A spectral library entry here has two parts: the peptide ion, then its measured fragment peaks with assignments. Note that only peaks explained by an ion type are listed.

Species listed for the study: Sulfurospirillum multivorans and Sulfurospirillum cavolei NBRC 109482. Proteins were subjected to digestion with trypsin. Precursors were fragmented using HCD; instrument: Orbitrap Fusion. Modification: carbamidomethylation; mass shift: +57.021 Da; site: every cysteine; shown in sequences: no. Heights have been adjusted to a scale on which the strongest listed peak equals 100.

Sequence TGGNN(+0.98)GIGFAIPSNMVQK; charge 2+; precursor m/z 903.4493
moz = 120.081, h = 4, assignment = imm. F
moz = 129.102, h = 7, assignment = y1-H2O
moz = 130.086, h = 3, assignment = y1-NH3
moz = 147.113, h = 6, assignment = y1
moz = 159.076, h = 3, assignment = b2
moz = 216.098, h = 3, assignment = b3
moz = 257.161, h = 4, assignment = y2-H2O
moz = 258.145, h = 5, assignment = y2-NH3
moz = 275.171, h = 6, assignment = y2
moz = 276.134, h = 2, assignment = internal GFA
moz = 299.135, h = 3, assignment = internal PSN
moz = 330.141, h = 7, assignment = b4
moz = 374.240, h = 5, assignment = y3
moz = 430.175, h = 8, assignment = internal PSNM
moz = 445.168, h = 4, assignment = b5
moz = 484.179, h = 3, assignment = b6-H2O
moz = 485.163, h = 5, assignment = b6-NH3
moz = 502.189, h = 5, assignment = b6
moz = 505.281, h = 4, assignment = y4
moz = 529.244, h = 9, assignment = internal PSNMV
moz = 587.278, h = 3, assignment = a7
moz = 597.263, h = 3, assignment = b7-H2O
moz = 598.246, h = 6, assignment = b7-NH3
moz = 615.274, h = 3, assignment = b7
moz = 619.324, h = 3, assignment = y5
moz = 657.303, h = 6, assignment = internal PSNMVQ
moz = 785.398, h = 4, assignment = y7-H2O
moz = 786.381, h = 4, assignment = y7-NH3
moz = 801.354, h = 2, assignment = b9-H2O
moz = 803.409, h = 100, assignment = y7
moz = 872.390, h = 5, assignment = b10-H2O
moz = 873.374, h = 3, assignment = b10-NH3
moz = 890.401, h = 3, assignment = b10
moz = 916.493, h = 17, assignment = y8
moz = 985.475, h = 4, assignment = b11-H2O
moz = 987.530, h = 17, assignment = y9
moz = 1003.483, h = 4, assignment = b11
moz = 1134.598, h = 6, assignment = y10
moz = 1191.620, h = 28, assignment = y11
moz = 1304.704, h = 5, assignment = y12
moz = 1361.725, h = 6, assignment = y13
moz = 1476.753, h = 3, assignment = y14
Confidence: fairly high